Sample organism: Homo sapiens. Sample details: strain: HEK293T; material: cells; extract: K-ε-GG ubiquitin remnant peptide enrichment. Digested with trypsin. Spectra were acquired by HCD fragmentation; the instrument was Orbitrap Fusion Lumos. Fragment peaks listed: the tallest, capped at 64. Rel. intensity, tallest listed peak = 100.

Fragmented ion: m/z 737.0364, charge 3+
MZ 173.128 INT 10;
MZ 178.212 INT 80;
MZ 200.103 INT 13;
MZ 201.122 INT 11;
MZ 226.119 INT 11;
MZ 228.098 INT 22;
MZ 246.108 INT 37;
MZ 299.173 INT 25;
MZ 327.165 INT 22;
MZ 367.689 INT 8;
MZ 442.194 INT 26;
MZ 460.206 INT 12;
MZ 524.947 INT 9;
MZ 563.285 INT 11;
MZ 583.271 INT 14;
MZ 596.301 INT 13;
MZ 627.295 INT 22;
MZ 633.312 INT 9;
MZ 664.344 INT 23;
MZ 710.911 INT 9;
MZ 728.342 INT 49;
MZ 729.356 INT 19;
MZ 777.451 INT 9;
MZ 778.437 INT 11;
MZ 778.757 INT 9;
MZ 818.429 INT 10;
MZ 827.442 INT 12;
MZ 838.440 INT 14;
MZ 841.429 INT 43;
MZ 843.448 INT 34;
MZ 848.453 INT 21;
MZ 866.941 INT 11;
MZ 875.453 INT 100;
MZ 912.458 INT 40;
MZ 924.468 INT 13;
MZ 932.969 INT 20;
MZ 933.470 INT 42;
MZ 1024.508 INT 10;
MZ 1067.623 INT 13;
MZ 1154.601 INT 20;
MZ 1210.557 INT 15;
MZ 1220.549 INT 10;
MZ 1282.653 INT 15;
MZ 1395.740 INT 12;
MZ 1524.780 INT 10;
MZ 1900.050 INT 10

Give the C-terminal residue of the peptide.
R (arginine).

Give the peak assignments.
627.30: y(5) | 728.34: y(6) +T | 841.43: y(7) +L | 912.46: y(8) +A | 1154.60: y(9) +K[GG] | 1282.65: y(10) +Q | 1395.74: y(11) +L | 1524.78: y(12) +E | 875.45: y(14) 2+ +PQ | 932.97: y(15) 2+ +D | 246.11: b(3) +SGT | 460.21: b(5) +VD | 664.34: y(6)-CH4SO | 633.31: y(10)-NH3 2+ | 866.94: y(14)-NH3 2+ | 924.47: y(15)-NH3 2+ | 1024.51: y(17)-NH3 2+ | 228.10: b(3)-H2O | 327.17: b(4)-H2O | 442.19: b(5)-H2O | 173.13: TV-CO internal | 201.12: TV internal | 226.12: PQ internal | 596.30: PQELQ internal | 838.44: PQELQK[GG] internal | 933.47: y(15) 2+ M+1

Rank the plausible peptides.
SGTVDPQELQK[GG]ALTTM[Oxidation]GFR (99%)

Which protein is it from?
Sorcin (SRI, P30626), residues 117 to 135.